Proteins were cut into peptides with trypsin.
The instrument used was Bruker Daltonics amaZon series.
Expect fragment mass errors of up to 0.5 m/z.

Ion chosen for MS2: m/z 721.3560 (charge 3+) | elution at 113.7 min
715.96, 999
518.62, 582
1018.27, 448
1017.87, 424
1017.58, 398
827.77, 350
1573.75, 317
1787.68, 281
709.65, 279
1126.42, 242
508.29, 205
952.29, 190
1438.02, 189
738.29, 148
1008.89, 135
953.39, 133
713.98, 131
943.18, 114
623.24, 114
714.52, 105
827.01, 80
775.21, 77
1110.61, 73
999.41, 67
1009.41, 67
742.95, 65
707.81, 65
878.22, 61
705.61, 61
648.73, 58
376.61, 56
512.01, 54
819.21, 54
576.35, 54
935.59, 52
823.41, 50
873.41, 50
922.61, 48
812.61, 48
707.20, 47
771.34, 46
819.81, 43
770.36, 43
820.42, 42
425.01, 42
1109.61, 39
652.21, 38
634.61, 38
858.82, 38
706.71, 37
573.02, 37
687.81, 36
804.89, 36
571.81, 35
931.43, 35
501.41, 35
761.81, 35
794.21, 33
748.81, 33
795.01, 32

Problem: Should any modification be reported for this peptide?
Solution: No, nothing to report.

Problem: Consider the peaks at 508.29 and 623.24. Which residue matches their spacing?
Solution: Measured gap 114.95 versus residue mass 115.03: a match to aspartate (D).

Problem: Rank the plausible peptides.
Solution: KMDTLFMGSDGIKDDTFIK [near certain, 99%]

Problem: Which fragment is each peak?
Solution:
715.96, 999 [unknown]
518.62, 582 [y9++]
1018.27, 448 [unknown]
1017.87, 424 [y18++]
1017.58, 398 [unknown]
827.77, 350 [b15++]
1573.75, 317 [y14]
1787.68, 281 [y16]
709.65, 279 [unknown]
1126.42, 242 [b10]
508.29, 205 [y4]
952.29, 190 [y17++ or b17++]
1438.02, 189 [unknown]
738.29, 148 [y6]
1008.89, 135 [unknown]
953.39, 133 [unknown]
713.98, 131 [y13++]
943.18, 114 [unknown]
623.24, 114 [y5]
714.52, 105 [unknown]
827.01, 80 [unknown]
775.21, 77 [unknown]
1110.61, 73 [unknown]
999.41, 67 [b18-H2O++]
1009.41, 67 [unknown]
742.95, 65 [unknown]
707.81, 65 [unknown]
878.22, 61 [unknown]
705.61, 61 [unknown]
648.73, 58 [unknown]
376.61, 56 [unknown]
512.01, 54 [unknown]
819.21, 54 [unknown]
576.35, 54 [y10++]
935.59, 52 [unknown]
823.41, 50 [unknown]
873.41, 50 [unknown]
922.61, 48 [unknown]
812.61, 48 [unknown]
707.20, 47 [unknown]
771.34, 46 [unknown]
819.81, 43 [unknown]
770.36, 43 [b14++]
820.42, 42 [unknown]
425.01, 42 [unknown]
1109.61, 39 [unknown]
652.21, 38 [unknown]
634.61, 38 [unknown]
858.82, 38 [unknown]
706.71, 37 [unknown]
573.02, 37 [unknown]
687.81, 36 [unknown]
804.89, 36 [unknown]
571.81, 35 [unknown]
931.43, 35 [unknown]
501.41, 35 [unknown]
761.81, 35 [unknown]
794.21, 33 [unknown]
748.81, 33 [unknown]
795.01, 32 [unknown]

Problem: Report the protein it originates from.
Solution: LivJ: Leu/Ile/Val-binding protein (livJ, K0NFE1), residues 268 to 286.

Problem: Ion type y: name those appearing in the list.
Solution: y4, y5, y6, y9, y10, y13, y14, y16 and y18.

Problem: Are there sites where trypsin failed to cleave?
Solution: 2, located after K1 and K13.

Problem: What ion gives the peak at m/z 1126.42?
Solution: At m/z 1126.42 the ion is b10, which denotes the first 10 residues (KMDTLFMGSD), charge 1+.